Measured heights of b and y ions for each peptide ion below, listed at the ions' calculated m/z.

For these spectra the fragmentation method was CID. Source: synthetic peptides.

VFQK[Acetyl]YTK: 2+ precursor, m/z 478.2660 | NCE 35
147.113, 0.030 <y1>;
247.144, 0.250 <b2>;
248.160, 0.080 <y2>;
355.198, 0.070 <y5²⁺>;
375.203, 0.070 <b3>;
411.224, 0.080 <y3>;
428.732, 0.170 <y6²⁺>;
545.308, 0.050 <b4>;
581.329, 0.230 <y4>;
708.372, 0.060 <b5>;
709.388, 1.000 <y5>;
809.419, 0.090 <b6>;
856.456, 0.110 <y6>

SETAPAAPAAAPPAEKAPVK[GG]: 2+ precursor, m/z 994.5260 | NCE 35
457.277, 0.110 <y3>;
528.314, 0.050 <y4>;
557.257, 0.020 <b6>;
628.294, 0.110 <b7>;
656.409, 0.050 <y5>;
680.883, 0.110 <y13²⁺>;
716.401, 0.030 <y14²⁺>;
766.391, 0.010 <b17²⁺>;
785.452, 0.010 <y6>;
796.384, 0.030 <b9>;
800.446, 0.470 <y16²⁺>;
835.965, 0.060 <y17²⁺>;
856.489, 0.020 <y7>;
864.452, 0.020 <b19²⁺>;
867.421, 0.080 <b10>;
886.489, 0.060 <y18²⁺>;
938.458, 0.260 <b11>;
953.541, 0.030 <y8>;
1050.594, 1.000 <y9>;
1121.631, 0.180 <y10>;
1192.668, 0.060 <y11>;
1203.600, 0.010 <b14>;
1263.706, 0.020 <y12>;
1332.643, 0.030 <b15>;
1360.758, 0.770 <y13>;
1431.795, 0.060 <y14>;
1460.738, 0.010 <b16>;
1502.833, 0.010 <y15>;
1531.775, 0.140 <b17>;
1599.885, 0.060 <y16>;
1727.896, 0.070 <b19>

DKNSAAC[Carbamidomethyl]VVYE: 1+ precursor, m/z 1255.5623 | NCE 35
445.204, 0.010 <b4>;
509.261, 0.010 <y4>;
516.241, 0.040 <b5>;
587.278, 0.120 <b6>;
669.291, 0.040 <y5>;
740.328, 0.030 <y6>;
747.309, 0.120 <b7>;
811.365, 0.060 <y7>;
846.377, 0.480 <b8>;
898.398, 0.020 <y8>;
945.446, 1.000 <b9>;
1012.440, 0.020 <y9>;
1108.509, 0.890 <b10>;
1140.535, 0.300 <y10>

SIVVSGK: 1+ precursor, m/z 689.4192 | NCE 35
201.123, 0.100 <b2>;
204.134, 0.070 <y2>;
291.166, 1.000 <y3>;
300.192, 0.650 <b3>;
390.235, 0.900 <y4>;
399.260, 0.270 <b4>;
486.292, 0.190 <b5>;
489.303, 0.670 <y5>;
543.314, 0.230 <b6>;
602.387, 0.020 <y6>

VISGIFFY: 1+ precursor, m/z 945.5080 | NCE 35
329.150, 0.040 <y2>;
357.213, 0.120 <b4>;
470.297, 0.270 <b5>;
476.218, 0.120 <y3>;
589.302, 0.140 <y4>;
617.366, 0.520 <b6>;
646.324, 0.030 <y5>;
733.356, 0.280 <y6>;
764.434, 1.000 <b7>

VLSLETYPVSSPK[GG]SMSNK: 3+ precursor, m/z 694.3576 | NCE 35
213.160, 0.030 <b2>;
300.192, 0.020 <b3>;
413.276, 0.010 <b4>;
453.229, 0.050 <y7²⁺>;
496.745, 0.040 <y8²⁺>;
540.261, 0.020 <y9²⁺>;
542.318, 0.020 <b5>;
566.260, 0.020 <y5>;
638.322, 0.130 <y11²⁺>;
643.366, 0.020 <b6>;
719.853, 0.110 <y12²⁺>;
770.377, 0.180 <y13²⁺>;
806.429, 0.020 <b7>;
834.898, 0.230 <y14²⁺>;
891.441, 0.070 <y15²⁺>;
905.451, 0.030 <y7>;
934.957, 1.000 <y16²⁺>;
991.499, 0.040 <y17²⁺>;
992.483, 0.010 <y8>;
1079.515, 0.020 <y9>;
1275.636, 0.030 <y11>

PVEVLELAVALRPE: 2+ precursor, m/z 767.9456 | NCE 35
245.113, 0.180 <y2>;
401.214, 0.150 <y3>;
425.239, 0.020 <b4>;
514.298, 0.100 <y4>;
538.324, 0.020 <b5>;
585.336, 0.110 <y5>;
645.893, 1.000 <b12²⁺>;
667.366, 0.030 <b6>;
684.404, 0.070 <y6>;
694.419, 0.010 <b13²⁺>;
755.441, 0.030 <y7>;
780.450, 0.030 <b7>;
851.487, 0.090 <b8>;
868.525, 0.020 <y8>;
950.556, 0.100 <b9>;
997.568, 0.030 <y9>;
1021.593, 0.130 <b10>;
1110.652, 0.020 <y10>;
1134.677, 0.170 <b11>;
1290.778, 0.680 <b12>

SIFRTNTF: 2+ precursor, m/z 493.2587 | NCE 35
166.086, 0.200 <y1>;
201.123, 0.280 <b2>;
267.134, 0.100 <y2>;
303.174, 0.020 <b5²⁺>;
348.192, 0.030 <b3>;
381.177, 0.020 <y3>;
393.201, 0.080 <y6²⁺>;
410.719, 0.200 <b7²⁺>;
449.743, 0.020 <y7²⁺>;
482.225, 0.040 <y4>;
504.293, 0.070 <b4>;
605.341, 0.050 <b5>;
638.326, 0.080 <y5>;
719.383, 0.140 <b6>;
785.394, 1.000 <y6>;
820.431, 0.410 <b7>

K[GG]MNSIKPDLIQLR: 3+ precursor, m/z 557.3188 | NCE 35
175.119, 0.020 <y1>;
244.618, 0.080 <b3²⁺>;
265.176, 0.010 <y4²⁺>;
288.203, 0.040 <y2>;
321.719, 0.020 <y5²⁺>;
374.186, 0.140 <b2>;
416.262, 0.160 <y3>;
427.758, 1.000 <y7²⁺>;
457.250, 0.060 <b7²⁺>;
488.229, 0.100 <b3>;
491.806, 0.450 <y8²⁺>;
514.763, 0.140 <b8²⁺>;
529.346, 0.330 <y4>;
548.348, 0.250 <y9²⁺>;
571.305, 0.040 <b9²⁺>;
575.261, 0.060 <b4>;
591.864, 0.200 <y10²⁺>;
627.847, 0.050 <b10²⁺>;
642.430, 0.320 <y5>;
648.885, 0.730 <y11²⁺>;
688.345, 0.560 <b5>;
714.406, 0.410 <y12²⁺>;
748.419, 0.030 <b12²⁺>;
757.457, 0.170 <y6>;
816.440, 0.130 <b6>;
854.509, 0.750 <y7>;
982.604, 0.030 <y8>

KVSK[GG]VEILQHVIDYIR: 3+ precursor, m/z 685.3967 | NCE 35
226.137, 0.010 <y3²⁺>;
228.171, 0.040 <b2>;
279.174, 0.010 <b4²⁺>;
288.203, 0.030 <y2>;
315.203, 0.020 <b3>;
328.708, 0.020 <b5²⁺>;
340.192, 0.020 <y5²⁺>;
389.727, 0.030 <y6²⁺>;
393.229, 0.030 <b6²⁺>;
449.771, 0.040 <b7²⁺>;
451.266, 1.000 <y3>;
458.256, 0.340 <y7²⁺>;
506.313, 0.070 <b8²⁺>;
522.285, 0.070 <y8²⁺>;
557.341, 0.060 <b4>;
566.293, 0.250 <y4>;
570.343, 0.110 <b9²⁺>;
578.827, 0.130 <y9²⁺>;
635.369, 0.360 <y10²⁺>;
638.872, 0.400 <b10²⁺>;
656.409, 0.360 <b5>;
679.377, 0.470 <y5>;
688.406, 0.040 <b11²⁺>;
699.891, 0.070 <y11²⁺>;
744.948, 0.140 <b12²⁺>;
749.425, 0.140 <y12²⁺>;
778.446, 0.660 <y6>;
785.452, 0.190 <b6>;
802.462, 0.410 <b13²⁺>;
870.494, 0.130 <y13²⁺>;
883.994, 0.100 <b14²⁺>;
898.536, 0.270 <b7>;
914.010, 0.840 <y14²⁺>;
915.505, 0.660 <y7>;
940.536, 0.110 <b15²⁺>;
963.544, 0.300 <y15²⁺>;
1011.620, 0.180 <b8>;
1043.563, 0.180 <y8>;
1139.678, 0.200 <b9>;
1156.647, 0.100 <y9>;
1269.731, 0.020 <y10>;
1398.774, 0.020 <y11>;
1497.842, 0.010 <y12>

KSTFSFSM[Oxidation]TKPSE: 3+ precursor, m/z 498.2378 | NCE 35
148.060, 0.151 <y1>;
235.092, 0.091 <y2>;
276.145, 0.061 <b5²⁺>;
317.182, 0.061 <b3>;
332.145, 0.364 <y3>;
349.679, 0.061 <b6²⁺>;
354.665, 0.212 <y6²⁺>;
393.195, 0.273 <b7²⁺>;
398.181, 0.515 <y7²⁺>;
460.240, 0.182 <y4>;
464.250, 0.151 <b4>;
466.713, 0.242 <b8²⁺>;
471.715, 0.212 <y8²⁺>;
515.232, 0.091 <y9²⁺>;
517.237, 0.121 <b9²⁺>;
551.282, 0.242 <b5>;
561.288, 0.545 <y5>;
581.284, 0.333 <b10²⁺>;
588.766, 0.061 <y10²⁺>;
629.810, 0.061 <b11²⁺>;
673.326, 1.000 <b12²⁺>;
682.806, 0.061 <y12²⁺>;
698.351, 0.606 <b6>;
708.323, 0.242 <y6>;
785.383, 0.182 <b7>;
795.355, 0.121 <y7>;
1033.466, 0.030 <b9>

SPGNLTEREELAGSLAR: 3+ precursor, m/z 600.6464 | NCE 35
185.092, 0.040 <b2>;
242.114, 0.050 <b3>;
246.156, 0.030 <y2>;
344.211, 0.030 <y7²⁺>;
356.156, 0.080 <b4>;
359.240, 0.050 <y3>;
428.220, 0.040 <b8²⁺>;
446.272, 0.130 <y4>;
469.241, 0.110 <b5>;
492.741, 0.120 <b9²⁺>;
503.294, 1.000 <y5>;
551.304, 0.120 <y10²⁺>;
557.262, 0.580 <b10²⁺>;
570.288, 0.120 <b6>;
574.331, 0.810 <y6>;
613.804, 0.240 <b11²⁺>;
615.826, 0.230 <y11²⁺>;
649.323, 0.340 <b12²⁺>;
666.349, 0.780 <y12²⁺>;
677.833, 0.060 <b13²⁺>;
687.415, 0.330 <y7>;
699.331, 0.020 <b7>;
721.350, 0.040 <b14²⁺>;
722.891, 0.650 <y13²⁺>;
777.892, 0.020 <b15²⁺>;
779.913, 0.340 <y14²⁺>;
808.424, 0.740 <y15²⁺>;
813.410, 0.050 <b16²⁺>;
816.457, 0.070 <y8>;
855.432, 0.020 <b8>;
856.950, 0.050 <y16²⁺>;
945.500, 0.030 <y9>;
984.474, 0.020 <b9>;
1113.517, 0.060 <b10>;
1226.601, 0.020 <b11>

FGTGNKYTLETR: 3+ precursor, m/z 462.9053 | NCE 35
205.097, 0.192 <b2>;
259.650, 0.269 <y4²⁺>;
276.167, 0.346 <y2>;
306.145, 0.077 <b3>;
310.174, 0.192 <y5²⁺>;
384.687, 0.038 <b7²⁺>;
391.706, 0.154 <y6²⁺>;
405.209, 0.808 <y3>;
435.211, 0.192 <b8²⁺>;
477.209, 0.077 <b5>;
491.753, 0.115 <b9²⁺>;
512.775, 0.077 <y8²⁺>;
518.293, 0.808 <y4>;
541.285, 0.577 <y9²⁺>;
556.275, 0.077 <b10²⁺>;
591.809, 0.846 <y10²⁺>;
605.304, 0.038 <b6>;
619.341, 0.461 <y5>;
620.320, 1.000 <y11²⁺>;
768.367, 0.038 <b7>;
869.415, 0.077 <b8>

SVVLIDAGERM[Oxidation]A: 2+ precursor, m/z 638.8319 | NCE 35
237.090, 0.100 <y2>;
286.176, 0.050 <b3>;
383.163, 0.010 <y7²⁺>;
393.191, 0.200 <y3>;
399.260, 0.220 <b4>;
439.705, 0.030 <y8²⁺>;
496.247, 0.080 <y9²⁺>;
512.344, 0.180 <b5>;
520.790, 0.310 <b10²⁺>;
522.234, 0.200 <y4>;
545.782, 0.050 <y10²⁺>;
579.255, 0.780 <y5>;
594.308, 0.970 <b11²⁺>;
595.316, 0.560 <y11²⁺>;
627.371, 0.170 <b6>;
650.293, 0.410 <y6>;
698.408, 0.180 <b7>;
755.430, 0.080 <b8>;
765.320, 1.000 <y7>;
878.404, 0.800 <y8>;
884.472, 0.130 <b9>;
1040.573, 0.360 <b10>;
1090.556, 0.020 <y10>